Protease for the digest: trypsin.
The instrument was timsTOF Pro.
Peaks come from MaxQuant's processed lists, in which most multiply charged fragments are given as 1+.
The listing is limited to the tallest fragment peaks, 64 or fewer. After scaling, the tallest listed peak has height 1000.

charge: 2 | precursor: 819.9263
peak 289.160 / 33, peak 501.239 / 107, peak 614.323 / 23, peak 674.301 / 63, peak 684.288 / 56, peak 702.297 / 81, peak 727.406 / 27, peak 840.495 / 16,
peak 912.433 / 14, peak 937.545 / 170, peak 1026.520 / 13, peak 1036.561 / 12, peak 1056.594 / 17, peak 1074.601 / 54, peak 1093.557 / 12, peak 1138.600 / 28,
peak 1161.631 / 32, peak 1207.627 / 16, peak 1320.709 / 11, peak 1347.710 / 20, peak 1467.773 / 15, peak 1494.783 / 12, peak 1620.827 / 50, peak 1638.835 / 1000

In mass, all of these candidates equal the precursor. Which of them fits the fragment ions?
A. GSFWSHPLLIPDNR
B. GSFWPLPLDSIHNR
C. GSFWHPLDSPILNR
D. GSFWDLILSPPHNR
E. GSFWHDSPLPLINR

A, peptide GSFWSHPLLIPDNR. Matched b and y fragment ions: 13 for A, 4 for B, 4 for C, 4 for D and 4 for E.

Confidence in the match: 0.99
Peak assignments:
289.160 y2
501.239 y4
614.323 y5
674.301 a6
684.288 b6-H2O
702.297 b6
727.406 y6
840.495 y7
912.433 b8
937.545 y8
1056.594 y9-H2O
1074.601 y9
1138.600 b10
1161.631 y10
1347.710 y11
1494.783 y12
1638.835 parent